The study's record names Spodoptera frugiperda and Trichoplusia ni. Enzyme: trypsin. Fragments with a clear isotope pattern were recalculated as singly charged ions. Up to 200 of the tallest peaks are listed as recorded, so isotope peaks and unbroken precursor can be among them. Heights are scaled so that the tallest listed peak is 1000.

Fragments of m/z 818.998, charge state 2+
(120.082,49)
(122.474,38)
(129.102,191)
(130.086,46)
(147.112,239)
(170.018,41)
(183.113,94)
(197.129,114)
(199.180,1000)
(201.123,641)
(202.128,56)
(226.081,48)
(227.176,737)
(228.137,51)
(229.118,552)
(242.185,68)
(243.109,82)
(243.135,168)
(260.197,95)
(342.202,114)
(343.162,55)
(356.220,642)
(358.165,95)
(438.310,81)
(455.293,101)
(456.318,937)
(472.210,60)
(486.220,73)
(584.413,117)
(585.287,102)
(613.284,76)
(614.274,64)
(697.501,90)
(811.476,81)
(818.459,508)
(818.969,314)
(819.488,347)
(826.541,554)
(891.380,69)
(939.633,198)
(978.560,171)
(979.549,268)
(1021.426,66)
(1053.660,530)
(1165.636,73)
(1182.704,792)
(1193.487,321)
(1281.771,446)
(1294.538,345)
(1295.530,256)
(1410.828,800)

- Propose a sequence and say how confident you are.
  LIEVENIELKPVLK - near certain, 99%

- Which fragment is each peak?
  a2 (199.180); y4 (456.318); y12 (1410.828); y10 (1182.704); b2 (227.176); b3 (356.220); internal EV-CO (201.123); y7 (826.541); internal EV (229.118); y9 (1053.660); y11 (1281.771); y1 (147.112); y8 (939.633); y1-H2O (129.102); internal IE (243.135); y5 (584.413); internal IEV (342.202); internal PV (197.129); b4 (455.293); y2 (260.197); y6 (697.501); y4-H2O (438.310); internal ENIE (486.220); y2-H2O (242.185); internal EV-CO isotope (202.128); internal VEN (343.162); internal NI (228.137); y1-NH3 (130.086)

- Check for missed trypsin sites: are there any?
  Zero.

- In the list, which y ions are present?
  y1, y2, y4, y5, y6, y7, y8, y9, y10, y11 and y12.